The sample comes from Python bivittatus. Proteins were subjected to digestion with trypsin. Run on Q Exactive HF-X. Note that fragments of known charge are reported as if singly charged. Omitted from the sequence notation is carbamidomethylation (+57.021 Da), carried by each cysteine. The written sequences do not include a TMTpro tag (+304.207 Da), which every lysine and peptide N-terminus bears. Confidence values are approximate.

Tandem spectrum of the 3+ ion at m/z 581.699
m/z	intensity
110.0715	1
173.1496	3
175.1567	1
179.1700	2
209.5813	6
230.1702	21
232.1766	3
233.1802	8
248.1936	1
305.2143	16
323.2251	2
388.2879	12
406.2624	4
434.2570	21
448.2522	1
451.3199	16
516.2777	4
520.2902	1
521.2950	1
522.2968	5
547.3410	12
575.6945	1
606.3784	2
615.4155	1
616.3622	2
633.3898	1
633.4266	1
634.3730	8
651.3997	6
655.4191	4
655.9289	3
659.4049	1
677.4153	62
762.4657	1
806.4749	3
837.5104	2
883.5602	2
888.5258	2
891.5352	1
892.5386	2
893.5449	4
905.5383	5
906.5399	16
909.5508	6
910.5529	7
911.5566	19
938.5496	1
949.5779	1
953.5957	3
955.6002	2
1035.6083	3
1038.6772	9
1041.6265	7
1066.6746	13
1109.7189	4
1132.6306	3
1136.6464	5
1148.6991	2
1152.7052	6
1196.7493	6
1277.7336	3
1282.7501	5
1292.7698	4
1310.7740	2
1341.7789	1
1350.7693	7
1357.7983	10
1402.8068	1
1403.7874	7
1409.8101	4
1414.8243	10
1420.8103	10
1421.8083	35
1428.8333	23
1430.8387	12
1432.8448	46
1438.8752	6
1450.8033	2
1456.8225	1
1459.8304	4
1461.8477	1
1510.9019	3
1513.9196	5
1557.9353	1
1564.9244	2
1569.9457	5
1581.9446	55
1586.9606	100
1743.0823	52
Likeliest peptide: ELSKPEK [99%]
Modified residues: only the fixed ones; Chemical formula: C60[13C]21H138N12[15N]6O22; Monoisotopic mass: 1742.0760 Da; Bonds covered: 5 of 6; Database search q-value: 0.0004; Taxon: Python bivittatus; Neutral mass: 1742.075 Da; Stretches of unproven order: P5-E6
Peaks accounted for: 677.4153 = y3, 1743.0823 = parent, 434.2570 = b1, 305.2143 = intact tag, 451.3199 = y1, 1066.6746 = b4, 547.3410 = b2, 1038.6772 = a4, 634.3730 = b3, 1196.7493 = y5, 406.2624 = a1, 655.4191 = y6++, 1109.7189 = y4, 1292.7698 = b6, 616.3622 = b3-H2O, 606.3784 = a3, 633.4266 = int LSK, 575.6945 = parent-H2O+++, 659.4049 = y3-H2O, 615.4155 = int LSK-H2O